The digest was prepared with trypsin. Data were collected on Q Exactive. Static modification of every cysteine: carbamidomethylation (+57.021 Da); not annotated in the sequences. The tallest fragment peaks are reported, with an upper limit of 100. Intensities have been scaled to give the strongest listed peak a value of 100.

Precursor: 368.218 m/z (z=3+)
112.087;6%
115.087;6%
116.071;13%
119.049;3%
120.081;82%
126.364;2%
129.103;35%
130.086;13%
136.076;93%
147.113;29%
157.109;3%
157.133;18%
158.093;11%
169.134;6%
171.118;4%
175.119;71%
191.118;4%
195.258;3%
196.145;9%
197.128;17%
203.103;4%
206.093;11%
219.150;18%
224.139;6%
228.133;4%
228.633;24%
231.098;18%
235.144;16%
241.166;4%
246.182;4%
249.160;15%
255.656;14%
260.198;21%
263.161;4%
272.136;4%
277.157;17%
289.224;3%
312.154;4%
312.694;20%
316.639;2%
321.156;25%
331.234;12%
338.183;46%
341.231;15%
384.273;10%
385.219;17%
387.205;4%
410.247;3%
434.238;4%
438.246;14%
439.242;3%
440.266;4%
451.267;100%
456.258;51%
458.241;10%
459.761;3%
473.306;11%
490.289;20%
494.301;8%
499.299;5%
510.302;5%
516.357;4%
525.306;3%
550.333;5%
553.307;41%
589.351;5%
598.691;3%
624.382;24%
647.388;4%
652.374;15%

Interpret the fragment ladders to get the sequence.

In neutral form, the 3+ precursor at m/z 368.218 has a mass of 1101.632 Da.

y ladder (C-terminus first), start = water + proton (19.018):
y1 175.119: +156.101 = R
y2 338.183: +163.064 = Y
y3 451.267: +113.084 = L/I
y4 550.333: +99.066 = V
y5 647.388: +97.055 = P
Mass difference, last y ion to MH+: 455.25 = an unread stretch

b ions: N-terminus first, starting mass one proton (1.007):
b(n) 341.231: +340.224 = an unread stretch
b(n) 456.258: +115.027 = D
b(n) 553.307: +97.049 = P
b(n) 652.374: +99.067 = V
Last b -> MH+ - H2O (whole peptide): 432.25 = an unread stretch

Sequence with mass gaps: {340.224}DPVLYR. L stands for leucine or isoleucine, which have the same mass.

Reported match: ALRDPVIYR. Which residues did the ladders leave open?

Gap 340.224 -> ALR (340.222)
Total: 1101.629 Da calculated, 1101.632 Da from the precursor.

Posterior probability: 99%
Fragment annotation: y3 at 451.267, imm Y at 136.076, y1 at 175.119, b4 at 456.258, y2 at 338.183, b5 at 553.307, y2-NH3 at 321.156, b4^2 at 228.633, a6 at 624.382, a2 at 157.133, b5^2 at 277.157, internal LRD at 385.219, internal PV at 197.128, b6 at 652.374, b3 at 341.231, b4-H2O at 438.246, y1-NH3 at 158.093, internal PV-CO at 169.134, imm R-NH3 at 112.087, y4 at 550.333, internal DPV at 312.154, internal RD at 272.136, y3-NH3 at 434.238, b3^2 at 171.118, y5 at 647.388, y1-H2O at 157.109, y7^2 at 459.761